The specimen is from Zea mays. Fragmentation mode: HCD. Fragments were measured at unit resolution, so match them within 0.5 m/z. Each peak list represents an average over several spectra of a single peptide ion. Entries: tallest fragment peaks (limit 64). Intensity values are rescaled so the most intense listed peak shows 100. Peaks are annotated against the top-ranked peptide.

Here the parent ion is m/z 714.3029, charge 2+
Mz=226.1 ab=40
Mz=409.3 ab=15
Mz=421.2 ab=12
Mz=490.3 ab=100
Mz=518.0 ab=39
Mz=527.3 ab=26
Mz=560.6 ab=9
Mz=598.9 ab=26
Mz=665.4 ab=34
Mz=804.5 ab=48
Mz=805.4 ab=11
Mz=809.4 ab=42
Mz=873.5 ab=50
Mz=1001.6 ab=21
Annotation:
- 490.3: y4
- 804.5: y8
- 598.9: y11^2 +PQS[+79.9663]
- 873.5: y9-H3PO4
- 1001.6: y10-H3PO4
- 665.4: parent-H3PO4^2
- 805.4: y8+i
Top candidate: SSGPQS[+79.9663]GGVTPM[+15.9949]AR, probability 0.70 / SSGPQSGGVT[+79.9663]PM[+15.9949]AR, probability 0.10 / other, probability 0.20
Localization is not certain.